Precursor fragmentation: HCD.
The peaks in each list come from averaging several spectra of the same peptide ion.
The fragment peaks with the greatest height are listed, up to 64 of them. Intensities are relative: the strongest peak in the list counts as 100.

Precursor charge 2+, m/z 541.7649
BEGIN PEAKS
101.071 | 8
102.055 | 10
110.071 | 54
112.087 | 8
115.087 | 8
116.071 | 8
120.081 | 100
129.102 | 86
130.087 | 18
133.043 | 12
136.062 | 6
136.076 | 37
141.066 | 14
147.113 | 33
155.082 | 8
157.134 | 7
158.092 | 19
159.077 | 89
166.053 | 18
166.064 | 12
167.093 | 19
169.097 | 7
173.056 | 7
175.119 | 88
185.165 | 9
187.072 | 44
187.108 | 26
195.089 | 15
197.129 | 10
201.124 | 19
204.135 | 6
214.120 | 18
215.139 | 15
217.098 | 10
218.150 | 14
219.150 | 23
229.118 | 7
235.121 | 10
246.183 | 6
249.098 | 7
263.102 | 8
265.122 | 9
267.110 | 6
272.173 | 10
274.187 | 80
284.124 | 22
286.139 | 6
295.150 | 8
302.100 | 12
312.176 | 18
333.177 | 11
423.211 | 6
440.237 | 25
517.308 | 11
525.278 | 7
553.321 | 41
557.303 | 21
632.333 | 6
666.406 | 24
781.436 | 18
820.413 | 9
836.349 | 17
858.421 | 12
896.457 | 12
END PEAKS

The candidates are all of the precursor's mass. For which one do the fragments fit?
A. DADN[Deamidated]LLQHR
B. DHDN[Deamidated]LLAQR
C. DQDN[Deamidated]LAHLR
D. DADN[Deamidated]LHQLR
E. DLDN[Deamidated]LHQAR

DADN[Deamidated]LLQHR (A).

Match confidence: 99%
Fragment ions: 159.077 [a2], 175.119 [y1], 110.071 [H immonium], 187.072 [b2], 553.321 [y4], 440.237 [y3], 666.406 [y5], 158.092 [y1-NH3], 781.436 [y6], 312.176 [y2], 896.457 [y7], 302.100 [b3], 101.071 [Q immonium], 112.087 [R-NH3 immonium], 295.150 [y2-NH3], 423.211 [y3-NH3]